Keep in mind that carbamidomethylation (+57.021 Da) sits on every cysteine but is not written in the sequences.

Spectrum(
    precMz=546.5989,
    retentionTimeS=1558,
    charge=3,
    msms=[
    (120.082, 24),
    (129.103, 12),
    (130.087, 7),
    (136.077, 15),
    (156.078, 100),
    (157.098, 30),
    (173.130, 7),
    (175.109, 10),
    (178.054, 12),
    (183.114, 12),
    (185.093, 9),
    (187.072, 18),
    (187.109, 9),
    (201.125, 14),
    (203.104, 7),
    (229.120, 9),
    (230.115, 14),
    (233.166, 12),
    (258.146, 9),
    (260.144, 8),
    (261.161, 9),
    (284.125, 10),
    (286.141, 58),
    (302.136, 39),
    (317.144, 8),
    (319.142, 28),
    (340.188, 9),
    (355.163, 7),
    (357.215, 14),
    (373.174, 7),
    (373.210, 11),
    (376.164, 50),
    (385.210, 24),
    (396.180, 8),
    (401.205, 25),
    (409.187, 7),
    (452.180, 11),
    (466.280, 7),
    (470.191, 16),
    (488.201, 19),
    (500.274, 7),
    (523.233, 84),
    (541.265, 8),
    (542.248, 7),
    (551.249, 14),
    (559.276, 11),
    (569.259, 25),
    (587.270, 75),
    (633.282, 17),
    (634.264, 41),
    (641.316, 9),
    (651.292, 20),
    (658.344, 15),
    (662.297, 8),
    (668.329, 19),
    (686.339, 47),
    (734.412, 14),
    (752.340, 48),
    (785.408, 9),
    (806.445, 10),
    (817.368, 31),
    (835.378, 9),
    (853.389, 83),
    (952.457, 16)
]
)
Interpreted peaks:
156.078  y1
523.233  y4
853.389  y7
587.270  b6
286.141  b3
376.164  y3
752.340  y6
686.339  b7
634.264  y5-NH3
302.136  int(VSD)
157.098  b2
319.142  y2
401.205  int(VSDV)
569.259  b6-H2O
120.082  Imm-F
385.210  b4
651.292  y5
668.329  b7-H2O
187.072  int(GE)
952.457  y8
658.344  a7
136.077  Imm-Y
230.115  int(TQ)
201.125  int(VT)
357.215  a4
129.103  a2
183.114  int(VT-H2O)
559.276  a6
284.125  int(VSD-H2O)
175.109  int(TT-CO)
785.408  b8
258.146  a3
229.120  int(EV)
187.109  int(VS)
185.093  int(TT-H2O)
835.378  y7-H2O
203.104  int(TT)
373.174  int(GEVS)
173.130  int(VT-CO)
Sequences that fit:
1. VGEVSDVVTTQFGYH (prob. 99%)
Elemental formula: C73H108N18O25 | Explained intensity: 79% | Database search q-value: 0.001 | Protein match: peptidylprolyl isomerase (surA, Q1PW67) | Residues: 272-286

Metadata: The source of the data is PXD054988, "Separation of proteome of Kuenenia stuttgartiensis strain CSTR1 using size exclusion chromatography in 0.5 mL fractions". Source species: Candidatus Kuenenia stuttgartensis. Sample conditions: run type: fraction series; strain: CSTR1; material: cell extract; extract: size exclusion fraction F18 (0.5 mL); fraction: F18. Cleaved with trypsin. Note that the data were acquired on Orbitrap Fusion with HCD fragmentation.